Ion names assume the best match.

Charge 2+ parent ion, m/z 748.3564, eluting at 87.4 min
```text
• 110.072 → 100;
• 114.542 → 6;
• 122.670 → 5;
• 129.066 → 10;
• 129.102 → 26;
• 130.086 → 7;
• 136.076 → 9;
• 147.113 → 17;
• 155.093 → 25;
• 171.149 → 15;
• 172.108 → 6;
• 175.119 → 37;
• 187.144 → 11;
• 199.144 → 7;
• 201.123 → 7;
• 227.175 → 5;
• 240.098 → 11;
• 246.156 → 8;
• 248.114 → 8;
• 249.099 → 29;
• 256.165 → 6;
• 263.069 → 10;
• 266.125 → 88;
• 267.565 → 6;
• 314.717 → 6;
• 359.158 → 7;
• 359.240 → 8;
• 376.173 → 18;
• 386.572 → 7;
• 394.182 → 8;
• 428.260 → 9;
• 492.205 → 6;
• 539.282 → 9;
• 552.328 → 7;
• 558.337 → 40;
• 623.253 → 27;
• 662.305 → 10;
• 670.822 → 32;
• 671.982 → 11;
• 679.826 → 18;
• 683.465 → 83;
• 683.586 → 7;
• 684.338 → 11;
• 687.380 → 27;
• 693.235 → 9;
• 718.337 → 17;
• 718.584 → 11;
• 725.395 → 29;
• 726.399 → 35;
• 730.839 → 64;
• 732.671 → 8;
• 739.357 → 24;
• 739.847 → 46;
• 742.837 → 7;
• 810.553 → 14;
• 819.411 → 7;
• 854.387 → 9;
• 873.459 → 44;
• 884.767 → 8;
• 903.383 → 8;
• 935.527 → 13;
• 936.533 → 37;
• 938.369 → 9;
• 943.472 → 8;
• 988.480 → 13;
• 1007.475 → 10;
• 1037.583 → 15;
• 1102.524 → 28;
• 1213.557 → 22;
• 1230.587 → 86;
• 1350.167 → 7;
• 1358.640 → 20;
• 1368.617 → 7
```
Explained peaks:
175.119,y1
246.156,y2
359.240,y3
558.337,y5
687.380,y6
873.459,y7
988.480,y8
1102.524,y9
1230.587,y10
1358.640,y11
679.826,y11^2
266.125,b2
394.182,b3
623.253,b5
938.369,b7
1213.557,y10-NH3
670.822,y11-H2O^2
248.114,b2-H2O
249.099,b2-NH3
376.173,b3-H2O
739.357,p-H2O^2
739.847,p-NH3^2
110.072,imm. H
Proposed peptide: HQQNDWEAQLAR (confident, 99%)
Chemical formula: C63H94N22O21
Intensity explained: 52%
Bond coverage: 10 of 11
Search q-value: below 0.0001
Measured neutral mass: 1494.698 Da
Order taken from the database: A8-Q9

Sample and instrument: The sample under study is from Drosophila melanogaster. Conditions of this sample: strain: S2R+; material: cells; genotype: control knockdown (lacZ dsRNA). The peptides result from digestion with trypsin. Mass spectrometer Q Exactive Plus, fragmentation HCD.